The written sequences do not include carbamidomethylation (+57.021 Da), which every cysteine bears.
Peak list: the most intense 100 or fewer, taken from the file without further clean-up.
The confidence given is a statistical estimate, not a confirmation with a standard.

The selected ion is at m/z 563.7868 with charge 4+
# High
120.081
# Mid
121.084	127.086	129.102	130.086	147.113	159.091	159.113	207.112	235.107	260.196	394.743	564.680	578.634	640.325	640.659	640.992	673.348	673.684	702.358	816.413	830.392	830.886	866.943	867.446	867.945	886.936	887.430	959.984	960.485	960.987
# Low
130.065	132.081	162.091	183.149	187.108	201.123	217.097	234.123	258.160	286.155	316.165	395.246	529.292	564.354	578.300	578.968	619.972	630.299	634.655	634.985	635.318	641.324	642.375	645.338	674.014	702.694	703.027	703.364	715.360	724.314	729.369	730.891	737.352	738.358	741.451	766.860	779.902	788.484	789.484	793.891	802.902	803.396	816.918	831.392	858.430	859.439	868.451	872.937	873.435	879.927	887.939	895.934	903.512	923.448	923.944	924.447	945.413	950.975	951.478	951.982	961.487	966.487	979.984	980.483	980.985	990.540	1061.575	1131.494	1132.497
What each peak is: 147.113 [y1 +K], 260.196 [y2 +L], 788.484 [y6], 394.743 [y6(2+)], 903.512 [y7 +D], 990.540 [y8 +S], 1061.575 [y9 +A], 645.338 [y11(2+) +PM], 816.413 [y14(2+) +GRE], 866.943 [y15(2+) +T], 578.300 [y15(3+)], 959.984 [y16(2+) +W], 640.325 [y16(3+)], 673.348 [y17(3+) +V], 702.358 [y18(3+) +S], 235.107 [b2 +FS], 129.102 [y1-H2O], 130.086 [y1-NH3], 858.430 [y15-NH3(2+)], 950.975 [y16-H2O(2+)], 217.097 [b2-H2O], 316.165 [b3-H2O], 724.314 [b13-NH3(2+)], 207.112 [a2], 159.113 [SV-CO internal], 187.108 [SV internal], 258.160 [VW-CO internal], 286.155 [VW internal], 529.292 [CRIV internal], 120.081 [immonium F], 159.091 [immonium W], 121.084 [immonium F+i], 395.246 [y6(2+)+i], 578.634 [y15(3+)+i], 578.968 [y15(3+)+2i], 640.659 [y16(3+)+i], 640.992 [y16(3+)+2i], 641.324 [y16(3+)+3i], 673.684 [y17(3+)+i], 674.014 [y17(3+)+2i], 702.694 [y18(3+)+i], 703.027 [y18(3+)+2i], 703.364 [y18(3+)+3i], 789.484 [y6+i], 816.918 [y14(2+)+i], 867.446 [y15(2+)+i], 867.945 [y15(2+)+2i], 868.451 [y15(2+)+3i], 951.478 [y16-H2O(2+)+i], 951.982 [y16-H2O(2+)+2i], 960.485 [y16(2+)+i], 960.987 [y16(2+)+2i], 961.487 [y16(2+)+3i]
Proposed peptide: FSVWTGREPMASDCRIVLK [99%]
PTMs: only the fixed ones | Elemental formula: C99H158N28O28S2 | Precursor mass error: -2.7 ppm | Explained intensity: 74% | Protein match: Triple functional domain protein isoform X1 (LOC113504138, A0A7E5WN24)

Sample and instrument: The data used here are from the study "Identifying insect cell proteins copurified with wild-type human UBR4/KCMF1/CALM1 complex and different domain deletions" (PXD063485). Sample source (organism): Trichoplusia ni. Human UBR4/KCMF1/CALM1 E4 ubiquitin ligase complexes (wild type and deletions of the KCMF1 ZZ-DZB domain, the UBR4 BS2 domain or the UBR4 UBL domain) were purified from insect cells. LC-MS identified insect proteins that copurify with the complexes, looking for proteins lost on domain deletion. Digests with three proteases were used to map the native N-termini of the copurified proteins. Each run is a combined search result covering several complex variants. Experimental condition: strain: High Five cells; material: purified recombinant human UBR4/KCMF1/CALM1 complex with copurified insect proteins; extract: HisTrap affinity and size-exclusion purification. Proteolysis: trypsin. MS/MS on Orbitrap Exploris 480, fragmentation by HCD.